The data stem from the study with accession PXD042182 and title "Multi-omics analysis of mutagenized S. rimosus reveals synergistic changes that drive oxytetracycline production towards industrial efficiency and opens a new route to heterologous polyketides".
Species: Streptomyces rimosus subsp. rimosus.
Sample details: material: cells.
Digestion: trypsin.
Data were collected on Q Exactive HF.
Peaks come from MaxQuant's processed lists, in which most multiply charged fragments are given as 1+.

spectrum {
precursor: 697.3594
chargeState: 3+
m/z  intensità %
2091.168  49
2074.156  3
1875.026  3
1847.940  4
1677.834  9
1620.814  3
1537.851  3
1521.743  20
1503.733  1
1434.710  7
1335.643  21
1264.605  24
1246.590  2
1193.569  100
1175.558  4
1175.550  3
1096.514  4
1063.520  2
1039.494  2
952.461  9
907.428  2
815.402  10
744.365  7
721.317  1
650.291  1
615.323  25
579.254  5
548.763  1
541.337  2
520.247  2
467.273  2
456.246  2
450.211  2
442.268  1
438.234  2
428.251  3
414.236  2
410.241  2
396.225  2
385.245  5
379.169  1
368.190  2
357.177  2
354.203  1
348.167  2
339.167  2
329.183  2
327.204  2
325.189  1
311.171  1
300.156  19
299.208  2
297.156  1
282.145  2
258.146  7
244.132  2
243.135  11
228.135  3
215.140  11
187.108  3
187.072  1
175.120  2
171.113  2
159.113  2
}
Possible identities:
1. IEGLGVSVAAPGSHAEPGGTQR [confident]
Monoisotopic mass: 2089.0552 Da | Error: +0.5 ppm | Cleavages seen: 16 of 21 | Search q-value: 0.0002 | Protein's organism: Streptomyces rimosus | Order not fixed by the main ion series: I1-E2, P17-Q21
Labelled peaks: 159.113 = int VS-CO; 171.113 = int GL; 175.120 = y1; 187.072 = int EG; 187.108 = int VS; 215.140 = a2; 228.135 = int GLG; 243.135 = b2; 244.132 = int GVS; 258.146 = int SVA; 282.145 = b3-H2O; 297.156 = int AAPG; 300.156 = b3; 327.204 = int GLGV; 329.183 = int SVAA; 357.177 = int EGLG; 450.211 = int PGSHA; 520.247 = y10++; 548.763 = y11++; 579.254 = int PGSHAE; 615.323 = y6; 744.365 = y7; 815.402 = y8; 952.461 = y9; 1039.494 = y10; 1096.514 = y11; 1175.558 = y12-H2O; 1193.569 = y12; 1246.590 = y13-H2O; 1264.605 = y13; 1335.643 = y14; 1434.710 = y15; 1503.733 = y16-H2O; 1521.743 = y16; 1620.814 = y17; 1677.834 = y18; 1847.940 = y20